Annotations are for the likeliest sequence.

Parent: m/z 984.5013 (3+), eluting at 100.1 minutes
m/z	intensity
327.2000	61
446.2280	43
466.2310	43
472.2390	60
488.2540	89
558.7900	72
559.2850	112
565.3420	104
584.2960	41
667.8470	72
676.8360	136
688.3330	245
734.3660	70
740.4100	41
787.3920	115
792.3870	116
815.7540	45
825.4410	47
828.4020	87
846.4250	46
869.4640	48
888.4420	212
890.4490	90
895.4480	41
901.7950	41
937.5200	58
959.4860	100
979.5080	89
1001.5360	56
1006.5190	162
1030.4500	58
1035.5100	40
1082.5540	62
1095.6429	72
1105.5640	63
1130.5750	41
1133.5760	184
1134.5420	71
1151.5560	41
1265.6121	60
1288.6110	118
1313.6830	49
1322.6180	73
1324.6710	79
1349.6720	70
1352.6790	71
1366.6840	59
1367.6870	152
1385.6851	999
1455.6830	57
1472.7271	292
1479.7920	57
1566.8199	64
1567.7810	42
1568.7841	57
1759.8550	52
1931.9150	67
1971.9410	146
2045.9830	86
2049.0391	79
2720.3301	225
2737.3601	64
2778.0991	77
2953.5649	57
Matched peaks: 488.2540 [y_4], 559.2850 [y_5 +A], 688.3330 [y_6 +E], 787.3920 [y_7 +V], 888.4420 [y_8 +T], 1001.5360 [y_9 +L], 1385.6851 [y_13], 1472.7271 [y_14 +S], 1759.8550 [y_17 +SSL], 2737.3601 [y_27], 565.3420 [b_6], 1006.5190 [b_10], 1366.6840 [b_14], 1479.7920 [b_15 +L], 1566.8199 [b_16 +S], 327.2000 [y_3-CH4SO], 1367.6870 [y_13-H2O], 1455.6830 [y_14-NH3], 1567.7810 [y_15-H2O], 1568.7841 [y_15-NH3], 828.4020 [y_16-NH3(2+)], 2720.3301 [y_27-NH3], 1349.6720 [b_14-NH3], 466.2310 [internal-PPGVD]
Candidate peptides: {"TLPPGVDPTQVSSSLSPEGTLTVEAPM(ox)PK": "80%"}

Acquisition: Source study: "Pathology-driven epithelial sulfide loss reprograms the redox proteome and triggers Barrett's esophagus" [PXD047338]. Species: Homo sapiens. Proteins were subjected to digestion with trypsin. Data acquired on timsTOF Pro 2.